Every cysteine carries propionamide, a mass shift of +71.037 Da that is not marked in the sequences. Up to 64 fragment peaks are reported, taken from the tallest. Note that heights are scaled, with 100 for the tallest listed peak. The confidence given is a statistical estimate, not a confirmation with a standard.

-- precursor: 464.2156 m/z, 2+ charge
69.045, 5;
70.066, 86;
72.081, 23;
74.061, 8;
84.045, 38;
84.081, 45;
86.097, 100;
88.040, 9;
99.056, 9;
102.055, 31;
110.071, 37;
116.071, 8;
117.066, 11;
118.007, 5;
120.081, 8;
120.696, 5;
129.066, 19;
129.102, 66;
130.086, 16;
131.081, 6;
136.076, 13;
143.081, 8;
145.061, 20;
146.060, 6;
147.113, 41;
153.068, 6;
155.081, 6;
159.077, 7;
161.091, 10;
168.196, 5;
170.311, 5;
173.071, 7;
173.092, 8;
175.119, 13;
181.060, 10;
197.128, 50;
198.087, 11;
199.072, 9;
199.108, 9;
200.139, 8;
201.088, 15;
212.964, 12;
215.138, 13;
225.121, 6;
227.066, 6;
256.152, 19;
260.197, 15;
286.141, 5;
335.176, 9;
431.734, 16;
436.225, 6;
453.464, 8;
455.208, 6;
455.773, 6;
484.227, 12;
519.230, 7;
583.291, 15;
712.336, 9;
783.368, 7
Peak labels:
  147.11 y1
  335.18 y3
  436.23 y4
  583.29 y5
  712.34 y6
  783.37 y7
  145.06 b2
  129.10 y1-H2O
  130.09 y1-NH3
  198.09 b3-H2O
  117.07 a2
  455.21 precursor-H2O^2+
  74.06 imm T
  84.05 imm E-H2O
  84.08 imm K-NH3
  102.06 imm E
  120.08 imm F
Best hit: GSAEFTGMK (0.99)
PTMs: none
Elemental formula: C39H62N10O14S
Calculated mass: 926.4168 Da
Source protein: leucine--tRNA ligase (LARS2, E1B768)
Protein's organism: Bos taurus
Observed mass: 926.417 Da
Residues the ladder does not order: G1-S2, G7-M8

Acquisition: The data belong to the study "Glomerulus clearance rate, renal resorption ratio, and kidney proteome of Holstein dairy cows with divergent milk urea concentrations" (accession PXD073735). The sample was sourced from Bos taurus. Enzyme: trypsin. The instrument was Q Exactive HF.